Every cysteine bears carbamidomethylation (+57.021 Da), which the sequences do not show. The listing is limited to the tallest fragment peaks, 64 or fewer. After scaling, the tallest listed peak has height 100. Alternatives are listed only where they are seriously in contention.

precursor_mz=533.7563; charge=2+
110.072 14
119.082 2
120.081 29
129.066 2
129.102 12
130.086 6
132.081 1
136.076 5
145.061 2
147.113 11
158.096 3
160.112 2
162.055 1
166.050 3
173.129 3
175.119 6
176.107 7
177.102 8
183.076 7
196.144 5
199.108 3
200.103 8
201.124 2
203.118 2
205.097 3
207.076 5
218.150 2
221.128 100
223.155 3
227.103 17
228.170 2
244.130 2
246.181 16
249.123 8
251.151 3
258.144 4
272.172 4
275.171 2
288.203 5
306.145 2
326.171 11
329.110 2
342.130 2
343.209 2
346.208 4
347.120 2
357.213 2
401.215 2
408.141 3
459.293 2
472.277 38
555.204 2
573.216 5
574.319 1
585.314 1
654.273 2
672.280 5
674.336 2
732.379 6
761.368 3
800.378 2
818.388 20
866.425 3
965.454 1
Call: TFGSSDPEVK
Est. probability: 0.99
Mods: none
Chemical formula: C46H71N11O18
Calculated mass: 1065.4979 Da
Matched intensity: 68%
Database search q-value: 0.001
Source protein: pseudouridine 5'-phosphatase (LOC118277999, A0A2H1WMW9)
Position in protein: 137-146
Taxon: Spodoptera frugiperda
Precursor neutral mass: 1065.498 Da
Stretches of unproven order: S5-D6, P7-E8
Identified fragments: 147.113 -> y1 +K; 246.181 -> y2 +V; 472.277 -> y4 +PE; 674.336 -> y6 +SD; 761.368 -> y7 +S; 818.388 -> y8 +G; 965.454 -> y9 +F; 249.123 -> b2 +TF; 306.145 -> b3 +G; 129.102 -> y1-18; 130.086 -> y1-17; 228.170 -> y2-18; 357.213 -> y3-18; 800.378 -> y8-18; 221.128 -> a2; 145.061 -> int GS; 177.102 -> int FG-28; 199.108 -> int PE-28; 205.097 -> int FG; 227.103 -> int PE; 326.171 -> int PEV; 342.130 -> int DPE; 347.120 -> int GSSD; 120.081 -> imm F

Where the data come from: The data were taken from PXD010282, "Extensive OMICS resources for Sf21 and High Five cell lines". Species listed for the study: Spodoptera frugiperda and Trichoplusia ni. Sample details: strain: Sf21; material: cells; extract: tryptic peptides, high pH reversed-phase prefractionated; method: MaxQuant Andromeda peak list, HCD FTMS. Enzyme: trypsin. Processing: isotope clusters collapsed and converted to charge 1; other peaks left as measured.